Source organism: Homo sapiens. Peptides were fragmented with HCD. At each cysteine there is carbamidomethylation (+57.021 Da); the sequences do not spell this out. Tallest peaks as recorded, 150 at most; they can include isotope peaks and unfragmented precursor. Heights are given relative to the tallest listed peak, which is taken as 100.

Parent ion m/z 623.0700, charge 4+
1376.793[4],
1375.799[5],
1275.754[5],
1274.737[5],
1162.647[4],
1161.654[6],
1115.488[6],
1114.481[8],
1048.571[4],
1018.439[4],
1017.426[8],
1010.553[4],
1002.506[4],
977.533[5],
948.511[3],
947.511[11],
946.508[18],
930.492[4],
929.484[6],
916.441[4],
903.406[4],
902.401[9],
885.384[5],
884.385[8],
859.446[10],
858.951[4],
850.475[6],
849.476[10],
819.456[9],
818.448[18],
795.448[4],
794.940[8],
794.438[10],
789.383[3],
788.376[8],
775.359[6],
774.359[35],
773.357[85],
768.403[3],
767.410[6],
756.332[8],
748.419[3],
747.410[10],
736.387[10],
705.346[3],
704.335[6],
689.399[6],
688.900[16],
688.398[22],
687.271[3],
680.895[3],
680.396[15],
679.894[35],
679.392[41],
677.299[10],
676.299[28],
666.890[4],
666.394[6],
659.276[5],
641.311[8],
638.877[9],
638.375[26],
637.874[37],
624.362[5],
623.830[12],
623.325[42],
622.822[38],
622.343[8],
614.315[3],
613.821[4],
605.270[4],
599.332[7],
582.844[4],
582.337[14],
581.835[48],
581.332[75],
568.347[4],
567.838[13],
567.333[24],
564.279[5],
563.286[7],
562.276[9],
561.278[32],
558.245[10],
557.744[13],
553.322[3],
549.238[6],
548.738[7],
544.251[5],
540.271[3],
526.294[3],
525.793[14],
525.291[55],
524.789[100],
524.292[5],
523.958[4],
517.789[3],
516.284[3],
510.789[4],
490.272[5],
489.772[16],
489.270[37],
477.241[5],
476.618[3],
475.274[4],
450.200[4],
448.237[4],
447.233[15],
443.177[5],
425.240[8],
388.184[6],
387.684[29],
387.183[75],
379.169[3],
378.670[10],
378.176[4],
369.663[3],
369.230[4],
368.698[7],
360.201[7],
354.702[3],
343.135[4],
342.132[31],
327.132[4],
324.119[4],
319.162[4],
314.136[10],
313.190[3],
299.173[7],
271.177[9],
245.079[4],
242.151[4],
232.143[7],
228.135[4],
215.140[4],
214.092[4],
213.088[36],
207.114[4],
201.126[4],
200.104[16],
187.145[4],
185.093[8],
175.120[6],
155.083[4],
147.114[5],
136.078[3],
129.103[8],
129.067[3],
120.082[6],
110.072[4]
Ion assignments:
524.79 → b9++
773.36 → y7+
387.18 → y7++
581.33 → b10++
525.29 → b9++ 13C
581.84 → b10++ 13C
679.39 → b12-H2O++
637.87 → b11++
489.27 → b8++
213.09 → int(PD)
679.89 → b12-H2O++ 13C
774.36 → y7+ 13C
561.28 → y5+
342.13 → int(PDE)
387.68 → y7++ 13C
676.30 → y6+
638.38 → b11++ 13C
688.40 → b12++
489.77 → b8++ 13C
688.90 → b12++ 13C
200.10 → int(QA)
680.40 → b12-H2O++ 13C2
447.23 → y4+
525.79 → b9++ 13C2
582.34 → b10++ 13C2
557.74 → y10++
558.25 → y10++ 13C
794.44 → b14++
314.14 → int(TPD)
849.48 → b7+
736.39 → b6+
378.67 → y7-NH3++
677.30 → y6+ 13C
638.88 → b11++ 13C2
902.40 → y8+
562.28 → y5+ 13C
884.39 → y8-H2O+
794.94 → b14++ 13C
425.24 → b7++
185.09 → int(PD-CO)
1017.43 → y9+
1114.48 → y10+
756.33 → y7-NH3+
360.20 → y3+
232.14 → y2+
368.70 → b6++
599.33 → b5+
548.74 → y10-H2O++
850.48 → b7+ 13C
175.12 → y1+
775.36 → y7+ 13C2
388.18 → y7++ 13C2
689.40 → b12++ 13C2
549.24 → y10-H2O++ 13C
1115.49 → y10+ 13C
1161.65 → b10+
659.28 → y6-NH3+
443.18 → int(TPDE)
977.53 → b8+
1375.80 → b12+
1274.74 → b11+
490.27 → b8++ 13C2
885.38 → y8-H2O+ 13C
544.25 → y5-NH3+
228.14 → int(LN)
1376.79 → b12+ 13C
343.14 → int(PDE) 13C
327.13 → int(PDN)
1162.65 → b10+ 13C
324.12 → int(PDE-H2O)
903.41 → y8+ 13C
187.15 → int(LT-CO)
582.84 → b10++ 13C3
110.07 → H immonium
795.45 → b14++ 13C2
378.18 → y7-H2O++
215.14 → int(LT)
214.09 → int(PD) 13C
1048.57 → b9+
245.08 → int(DE)
242.15 → int(LQ)
448.24 → y4+ 13C
201.13 → int(SL)
526.29 → b9++ 13C3
379.17 → y7-NH3++ 13C
680.90 → b12-H2O++ 13C3
313.19 → int(LQA)
Candidates, best first:
1) RSLNQHLQALLTPDEPDNSQGR: very strong
Intensity explained: 75%; Cleavages seen: 17 of 21; From protein: NBPF family member NBPF3 (NBPF3, Q9H094); Species: Homo sapiens; Order not shown by the fragments: R1-Q5